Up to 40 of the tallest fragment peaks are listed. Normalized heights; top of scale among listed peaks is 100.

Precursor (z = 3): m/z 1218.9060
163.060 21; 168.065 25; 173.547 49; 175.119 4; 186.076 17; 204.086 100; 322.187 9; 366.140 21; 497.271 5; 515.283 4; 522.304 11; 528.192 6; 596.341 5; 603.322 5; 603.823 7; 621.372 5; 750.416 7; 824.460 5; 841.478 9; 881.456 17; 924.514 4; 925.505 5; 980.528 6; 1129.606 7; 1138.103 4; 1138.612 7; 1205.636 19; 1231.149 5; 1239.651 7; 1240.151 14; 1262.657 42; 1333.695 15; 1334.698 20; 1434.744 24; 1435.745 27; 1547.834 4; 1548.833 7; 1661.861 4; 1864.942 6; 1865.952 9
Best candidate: VSINTVN[+1378.4757]LTAGPQVMEVTVFR selected as M+1
Reliability: 90%
Alternative assignments: -
Elemental formula: C152H253N29O71S; Source protein: Transmembrane glycoprotein NMB (Gpnmb, Q99P91); Location: 194-214; Observed mass: 3653.696 Da (M+1 peak); Stretches of unproven order: V1-T5, P12-Q13, T18-V19
Peak identities:
163.060 21 [?]; 168.065 25 [HexNAc-2H2O oxonium]; 173.547 49 [?]; 175.119 4 [y1]; 186.076 17 [HexNAc-H2O oxonium]; 204.086 100 [HexNAc oxonium]; 322.187 9 [y2]; 366.140 21 [HexHexNAc oxonium]; 497.271 5 [b5-H2O]; 515.283 4 [b5]; 522.304 11 [y4]; 528.192 6 [Hex2HexNAc oxonium]; 596.341 5 [b6-H2O]; 603.322 5 [y10^2+]; 603.823 7 [y10^2+ 13C]; 621.372 5 [y5]; 750.416 7 [y6]; 824.460 5 [?]; 841.478 9 [b8]; 881.456 17 [y7]; 924.514 4 [b9-H2O]; 925.505 5 [b9-NH3]; 980.528 6 [y8]; 1129.606 7 [?]; 1138.103 4 [Y0^2+]; 1138.612 7 [Y0^2+ 13C]; 1205.636 19 [y10]; 1231.149 5 [?]; 1239.651 7 [Y1^2+]; 1240.151 14 [Y1^2+ 13C]; 1262.657 42 [y11]; 1333.695 15 [y12]; 1334.698 20 [y12 13C]; 1434.744 24 [y13]; 1435.745 27 [y13 13C]; 1547.834 4 [y14]; 1548.833 7 [y14 13C]; 1661.861 4 [y15]; 1864.942 6 [?]; 1865.952 9 [?]

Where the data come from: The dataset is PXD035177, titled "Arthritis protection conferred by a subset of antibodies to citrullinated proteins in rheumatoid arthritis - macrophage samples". Species: Mus musculus. Sample details: material: macrophage protein extract; treatment: LPS stimulation overnight; dose: 500 ng/ml LPS; extract: immunoprecipitation with biotinylated monoclonal antibody. Enzyme: trypsin. Spectra were acquired by HCD fragmentation; the instrument was Orbitrap Fusion Lumos.